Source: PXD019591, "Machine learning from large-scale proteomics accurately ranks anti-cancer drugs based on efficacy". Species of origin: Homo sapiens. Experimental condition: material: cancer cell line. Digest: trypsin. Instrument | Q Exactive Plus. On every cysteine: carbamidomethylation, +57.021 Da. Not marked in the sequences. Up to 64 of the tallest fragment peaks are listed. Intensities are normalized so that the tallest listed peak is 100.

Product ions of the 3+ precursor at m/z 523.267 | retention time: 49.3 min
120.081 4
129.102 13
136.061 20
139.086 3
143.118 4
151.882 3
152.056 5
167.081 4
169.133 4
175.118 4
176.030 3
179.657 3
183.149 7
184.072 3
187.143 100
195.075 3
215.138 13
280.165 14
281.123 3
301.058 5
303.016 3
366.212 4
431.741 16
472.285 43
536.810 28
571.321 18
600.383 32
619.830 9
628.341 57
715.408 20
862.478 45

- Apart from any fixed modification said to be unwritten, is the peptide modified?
  Yes. To report: phosphorylation on S4.

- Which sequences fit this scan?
  TLNS[Phospho]PIFDKPLSR (prob. 99%)

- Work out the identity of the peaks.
  187.143 [a2], 628.341 [y11-H3PO4²⁺], 862.478 [y7], 472.285 [y4], 600.383 [y5], 536.810 [y9²⁺], 715.408 [y6], 571.321 [y10-H3PO4²⁺], 431.741 [y7²⁺], 215.138 [b2], 120.081 [imm F], 175.118 [y1]

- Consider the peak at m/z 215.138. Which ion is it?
  That's b2 at m/z 215.138, in other words the first 2 residues (TL), charge 1+.

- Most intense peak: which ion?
  At m/z 187.143 the ion is a2, which denotes the first 2 residues (TL), charge 1+, minus CO.